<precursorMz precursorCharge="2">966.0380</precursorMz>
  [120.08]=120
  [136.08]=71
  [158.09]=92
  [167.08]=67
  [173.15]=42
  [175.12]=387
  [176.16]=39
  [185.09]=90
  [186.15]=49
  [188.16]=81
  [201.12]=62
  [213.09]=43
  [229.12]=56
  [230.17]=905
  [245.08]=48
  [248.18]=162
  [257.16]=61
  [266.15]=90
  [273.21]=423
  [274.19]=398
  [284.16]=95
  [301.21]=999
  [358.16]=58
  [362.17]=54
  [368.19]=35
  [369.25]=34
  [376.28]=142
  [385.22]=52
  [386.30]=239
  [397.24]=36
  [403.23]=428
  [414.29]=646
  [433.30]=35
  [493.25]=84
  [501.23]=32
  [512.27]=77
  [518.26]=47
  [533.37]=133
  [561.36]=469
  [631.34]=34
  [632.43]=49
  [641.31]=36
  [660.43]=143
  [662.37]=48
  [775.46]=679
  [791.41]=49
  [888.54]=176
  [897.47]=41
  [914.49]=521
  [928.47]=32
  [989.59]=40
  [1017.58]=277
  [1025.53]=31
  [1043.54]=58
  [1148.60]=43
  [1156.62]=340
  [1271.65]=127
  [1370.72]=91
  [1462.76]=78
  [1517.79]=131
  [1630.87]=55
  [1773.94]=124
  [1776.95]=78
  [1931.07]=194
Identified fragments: y1 +R (175.12), y2 +V (274.19), y3 +E (403.23), y4 +D (518.26), y5 +I (631.34), y8 +PSV (914.49), y9 +E (1043.54), y10 +L (1156.62), y11 +D (1271.65), y12 +V (1370.72), y13 +F (1517.79), y14 +I (1630.87), b1 +(+229.16)-A (301.21), b2 +I (414.29), b3 +F (561.36), b4 +V (660.43), b5 +D (775.46), b6 +L (888.54), b7 +E (1017.58), y1-NH3 (158.09), y2-NH3 (257.16), y3-H2O (385.22), y4-NH3 (501.23), y8-NH3 (897.47), y9-H2O (1025.53), a1 (273.21), a2 (386.30), a3 (533.37), a4 (632.43), a7 (989.59), p (1931.07), PS-H2O internal (167.08), PS internal (185.09), DL-CO internal (201.12), DL internal (229.12), DE internal (245.08), PSV-H2O internal (266.15), PSV internal (284.16), DLE internal (358.16), FVD internal (362.17), PSVI internal (397.24), PSVID internal (512.27), PSVIDE internal (641.31), Imm-F (120.08), intact tag (230.17)
Top hit: (+229.16)-AIFVDLEPSVIDEVR, probability 0.95
PTMs: a TMT 6/10/11-plex tag on the N-terminus | Chemical formula: C85[13C]4H144N19[15N]O27 | Backbone bonds with an ion: 12 of 14 | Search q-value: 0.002

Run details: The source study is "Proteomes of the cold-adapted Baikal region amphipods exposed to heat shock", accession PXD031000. The sample: organism: Eulimnogammarus verrucosus; material: whole body; mixed conditions: heat shock (24.6 °C, 24 h), control 6 °C before and after exposition, pooled reference. Enzyme: trypsin. Analysis was carried out on Q Exactive. The peak lists were processed by MaxQuant, which moves fragments of known charge to their 1+ m/z.